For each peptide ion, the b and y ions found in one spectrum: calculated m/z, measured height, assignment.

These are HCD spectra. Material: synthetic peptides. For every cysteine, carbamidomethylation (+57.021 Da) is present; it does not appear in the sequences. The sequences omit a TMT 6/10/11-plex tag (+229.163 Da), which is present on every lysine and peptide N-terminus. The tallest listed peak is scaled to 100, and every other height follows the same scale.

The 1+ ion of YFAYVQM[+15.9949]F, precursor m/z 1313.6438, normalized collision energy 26
> 313.122  2 = y2
> 393.234  11 = b1
> 441.180  4 = y3
> 540.302  20 = b2
> 611.339  38 = b3
> 703.312  2 = y5
> 774.402  86 = b4
> 873.471  100 = b5
> 921.417  3 = y7
> 1001.529  79 = b6
> 1148.565  28 = b7

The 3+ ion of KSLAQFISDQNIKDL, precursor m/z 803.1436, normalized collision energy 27
> 429.794  12 = b4^2
> 493.824  50 = b5^2
> 567.358  88 = b6^2
> 604.387  38 = y3
> 623.900  100 = b7^2
> 667.416  38 = b8^2
> 717.471  12 = y4
> 724.929  62 = b9^2
> 788.959  25 = b10^2
> 831.514  25 = y5
> 845.980  25 = b11^2
> 902.522  12 = b12^2
> 959.572  12 = y6
> 1161.631  38 = y8

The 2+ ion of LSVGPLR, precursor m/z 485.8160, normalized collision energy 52
> 175.119  94 = y1
> 271.176  20 = y5^2
> 288.203  3 = y2
> 343.254  54 = b1
> 385.256  7 = y3
> 430.286  100 = b2
> 442.277  13 = y4
> 529.355  31 = b3
> 541.346  5 = y5
> 586.376  71 = b4
> 628.378  8 = y6

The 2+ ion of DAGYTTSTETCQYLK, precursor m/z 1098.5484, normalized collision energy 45
> 345.197  100 = b1
> 376.276  33 = y1
> 416.234  32 = b2
> 473.256  47 = b3
> 489.360  15 = y2
> 636.319  33 = b4
> 652.423  8 = y3
> 737.367  15 = b5
> 838.414  7 = b6
> 925.446  5 = b7
> 1155.537  4 = b9

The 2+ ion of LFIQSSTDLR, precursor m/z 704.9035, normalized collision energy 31
> 175.119  9 = y1
> 288.203  100 = y2
> 343.254  14 = b1
> 490.323  9 = b2
> 603.407  7 = b3
> 678.342  2 = y6
> 731.465  6 = b4
> 806.400  3 = y7
> 818.497  3 = b5
> 905.529  2 = b6
> 919.484  3 = y8
> 1066.553  6 = y9
> 1121.604  27 = b8
> 1234.688  1 = b9

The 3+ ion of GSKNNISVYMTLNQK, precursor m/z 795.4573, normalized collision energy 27
> 309.692  3 = y3^2
> 366.244  3 = b3^2
> 376.276  35 = y1
> 416.758  6 = y5^2
> 423.266  3 = b4^2
> 480.287  19 = b5^2
> 482.278  4 = y6^2
> 504.334  25 = y2
> 536.829  53 = b6^2
> 563.810  3 = y7^2
> 580.345  67 = b7^2
> 618.377  61 = y3
> 629.880  100 = b8^2
> 711.411  96 = b9^2
> 731.482  35 = b3
> 776.932  81 = b10^2
> 827.455  65 = b11^2
> 832.509  47 = y5
> 883.997  18 = b12^2
> 941.019  15 = b13^2
> 963.549  24 = y6
> 1005.048  8 = b14^2
> 1072.651  3 = b6
> 1126.613  22 = y7
> 1225.681  6 = y8
> 1258.752  4 = b8
> 1312.713  10 = y9